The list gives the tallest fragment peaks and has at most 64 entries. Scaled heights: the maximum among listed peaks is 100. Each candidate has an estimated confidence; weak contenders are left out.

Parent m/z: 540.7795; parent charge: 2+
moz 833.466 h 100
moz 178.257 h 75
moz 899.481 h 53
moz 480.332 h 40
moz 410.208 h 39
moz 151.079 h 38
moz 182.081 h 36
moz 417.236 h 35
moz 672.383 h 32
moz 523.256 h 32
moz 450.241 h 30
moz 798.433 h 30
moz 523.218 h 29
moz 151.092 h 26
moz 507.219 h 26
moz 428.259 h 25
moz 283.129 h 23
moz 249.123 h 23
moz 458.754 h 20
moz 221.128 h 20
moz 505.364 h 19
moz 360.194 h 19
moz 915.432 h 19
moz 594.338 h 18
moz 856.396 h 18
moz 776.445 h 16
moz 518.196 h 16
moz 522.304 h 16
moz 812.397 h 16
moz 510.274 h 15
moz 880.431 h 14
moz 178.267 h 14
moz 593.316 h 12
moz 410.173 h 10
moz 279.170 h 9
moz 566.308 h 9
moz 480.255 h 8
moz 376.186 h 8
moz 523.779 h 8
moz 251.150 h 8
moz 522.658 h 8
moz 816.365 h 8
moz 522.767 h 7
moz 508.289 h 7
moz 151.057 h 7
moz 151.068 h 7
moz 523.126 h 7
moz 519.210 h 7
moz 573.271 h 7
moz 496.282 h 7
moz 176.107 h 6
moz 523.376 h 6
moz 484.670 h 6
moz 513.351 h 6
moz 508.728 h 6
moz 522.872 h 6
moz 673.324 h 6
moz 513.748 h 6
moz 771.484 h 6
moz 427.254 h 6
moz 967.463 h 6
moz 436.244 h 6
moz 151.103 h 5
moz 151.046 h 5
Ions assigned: 182.081 y1 | 251.150 b2 | 283.129 y2 | 450.241 b8(2+) | 594.338 b5 | 798.433 b7 | 812.397 y7-H2O | 899.481 b8
Ranking:
#1 HLPFVGFTY - 0.90
Mods: none | Residues the ladder does not order: H1-L2, P3-V5, G6-F7
Another precursor seems to contribute: FTGPLRPFF, charge 2, m/z 541.29; its peaks: 249.123 b2 | 410.208 y3 | 566.308 y4 | 672.383 b6 | 776.445 y6 | 833.466 y7

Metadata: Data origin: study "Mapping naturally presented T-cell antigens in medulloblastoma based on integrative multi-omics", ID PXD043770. The biological source of the sample is Homo sapiens. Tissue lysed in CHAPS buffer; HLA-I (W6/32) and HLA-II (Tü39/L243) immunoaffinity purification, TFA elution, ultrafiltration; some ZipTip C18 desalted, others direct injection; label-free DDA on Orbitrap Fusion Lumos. The peptides were analyzed without enzymatic digestion. Acquisition details: instrument Orbitrap Fusion Lumos, fragmentation CID.